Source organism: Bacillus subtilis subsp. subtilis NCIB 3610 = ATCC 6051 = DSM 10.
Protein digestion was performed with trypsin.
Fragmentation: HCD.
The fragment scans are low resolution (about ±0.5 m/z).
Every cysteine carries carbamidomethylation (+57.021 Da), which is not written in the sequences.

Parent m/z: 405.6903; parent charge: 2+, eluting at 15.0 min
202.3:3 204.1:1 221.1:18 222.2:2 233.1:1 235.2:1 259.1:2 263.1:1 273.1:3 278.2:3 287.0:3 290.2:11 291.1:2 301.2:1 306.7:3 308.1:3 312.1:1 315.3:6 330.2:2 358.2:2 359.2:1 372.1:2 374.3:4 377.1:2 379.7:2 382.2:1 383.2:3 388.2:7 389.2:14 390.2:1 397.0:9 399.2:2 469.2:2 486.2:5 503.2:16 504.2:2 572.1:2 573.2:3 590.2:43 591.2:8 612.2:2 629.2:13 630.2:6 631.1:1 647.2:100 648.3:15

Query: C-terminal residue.
It is arginine (R).

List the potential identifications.
- YGSNVDR | 0.99

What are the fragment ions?
b2	221.1
y2-NH3	273.1
y2	290.2
b3	308.1
y3	389.2
y3 M+1	390.2
y4-NH3	486.2
y4	503.2
y5-NH3	573.2
y5	590.2
y5 M+1	591.2
y6-H2O	629.2
y6	647.2
y6 M+1	648.3

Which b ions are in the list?
b2 and b3.

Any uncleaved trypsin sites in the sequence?
None.

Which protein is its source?
Aerobic glycerol-3-phosphate dehydrogenase (glpD, P18158), residues 452 to 458.

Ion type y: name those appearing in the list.
y2, y3, y4, y5 and y6.